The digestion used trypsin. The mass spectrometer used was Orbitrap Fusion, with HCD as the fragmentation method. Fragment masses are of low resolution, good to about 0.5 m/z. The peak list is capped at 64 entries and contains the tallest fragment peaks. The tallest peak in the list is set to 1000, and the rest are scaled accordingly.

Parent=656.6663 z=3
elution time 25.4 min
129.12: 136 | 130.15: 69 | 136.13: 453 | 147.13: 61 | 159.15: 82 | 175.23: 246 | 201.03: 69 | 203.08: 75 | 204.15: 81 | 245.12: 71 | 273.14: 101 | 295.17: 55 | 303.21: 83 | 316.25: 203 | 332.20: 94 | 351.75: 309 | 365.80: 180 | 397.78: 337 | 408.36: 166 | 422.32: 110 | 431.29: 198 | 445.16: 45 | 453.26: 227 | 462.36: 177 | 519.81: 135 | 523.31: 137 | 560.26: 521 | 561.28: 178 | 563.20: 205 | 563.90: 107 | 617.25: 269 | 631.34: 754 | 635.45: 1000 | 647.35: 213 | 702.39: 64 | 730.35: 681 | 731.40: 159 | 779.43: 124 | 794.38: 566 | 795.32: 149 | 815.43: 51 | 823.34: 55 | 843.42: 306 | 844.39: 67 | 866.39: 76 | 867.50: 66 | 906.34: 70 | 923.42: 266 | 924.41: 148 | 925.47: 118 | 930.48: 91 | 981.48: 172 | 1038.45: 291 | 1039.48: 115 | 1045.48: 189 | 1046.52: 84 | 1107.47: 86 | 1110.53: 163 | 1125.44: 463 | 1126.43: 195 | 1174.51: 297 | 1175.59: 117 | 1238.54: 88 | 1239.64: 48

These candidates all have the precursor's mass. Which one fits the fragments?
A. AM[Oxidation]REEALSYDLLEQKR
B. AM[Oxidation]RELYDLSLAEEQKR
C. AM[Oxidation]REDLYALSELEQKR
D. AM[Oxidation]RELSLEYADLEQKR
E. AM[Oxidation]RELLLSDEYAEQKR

Answer E: AM[Oxidation]RELLLSDEYAEQKR. Per candidate, the matched b and y ions number 4 for A, 5 for B, 5 for C, 5 for D and 24 for E.

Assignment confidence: very strong, 99%
Peak annotations: Y immonium at 136.13, y1 at 175.23, b2-H2O at 201.03, y2 at 303.21, y5^2 at 316.25, b6^2 at 365.80, y6^2 at 397.78, b7^2 at 422.32, y3 at 431.29, y7^2 at 462.36, y8^2 at 519.81, b9^2 at 523.31, y4 at 560.26, y4+i at 561.28, y9^2 at 563.20, b5 at 617.25, y5 at 631.34, a6 at 702.39, b6 at 730.35, b6+i at 731.40, y6 at 794.38, y6+i at 795.32, a7 at 815.43, b7 at 843.42, b7+i at 844.39, y14-H2O^2 at 866.39, y7-NH3 at 906.34, y7 at 923.42, y7+i at 924.41, b8 at 930.48, y8 at 1038.45, y8+i at 1039.48, b9 at 1045.48, b9+i at 1046.52, y9-H2O at 1107.47, y9 at 1125.44, y9+i at 1126.43, b10 at 1174.51, b10+i at 1175.59, y10 at 1238.54, y10+i at 1239.64